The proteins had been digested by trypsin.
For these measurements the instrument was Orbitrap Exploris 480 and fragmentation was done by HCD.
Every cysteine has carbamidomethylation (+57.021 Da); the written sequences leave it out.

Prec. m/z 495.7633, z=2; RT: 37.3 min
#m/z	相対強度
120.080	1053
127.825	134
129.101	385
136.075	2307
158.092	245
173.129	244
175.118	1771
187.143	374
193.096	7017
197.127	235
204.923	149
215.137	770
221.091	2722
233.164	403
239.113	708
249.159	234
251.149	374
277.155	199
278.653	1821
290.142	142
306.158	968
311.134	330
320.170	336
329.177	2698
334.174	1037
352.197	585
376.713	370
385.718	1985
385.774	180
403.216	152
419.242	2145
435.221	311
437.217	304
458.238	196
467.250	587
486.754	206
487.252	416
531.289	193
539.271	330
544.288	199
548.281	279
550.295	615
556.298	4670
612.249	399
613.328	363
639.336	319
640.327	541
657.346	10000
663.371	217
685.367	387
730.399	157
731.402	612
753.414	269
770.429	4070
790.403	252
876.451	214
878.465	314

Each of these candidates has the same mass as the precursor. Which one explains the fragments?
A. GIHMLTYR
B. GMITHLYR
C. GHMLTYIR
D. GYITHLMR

Option: D; peptide: GYITHLMR.

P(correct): 0.99
Fragment assignments: {"175.118": "y1", "306.158": "y2", "419.242": "y3", "556.298": "y4", "278.653": "y4(2+)", "657.346": "y5", "329.177": "y5(2+)", "770.429": "y6", "385.718": "y6(2+)", "467.250": "y7(2+)", "221.091": "b2", "334.174": "b3", "435.221": "b4", "685.367": "b6", "158.092": "y1-NH3", "539.271": "y4-NH3", "639.336": "y5-H2O", "320.170": "y5-H2O(2+)", "376.713": "y6-H2O(2+)", "193.096": "a2", "486.754": "precursor-H2O(2+)", "487.252": "precursor-NH3(2+)", "187.143": "internal IT-CO", "197.127": "internal IT-H2O", "215.137": "internal IT", "239.113": "internal TH", "249.159": "internal YI-CO", "251.149": "internal HL", "277.155": "internal YI", "352.197": "internal ITH", "136.075": "immonium Y"}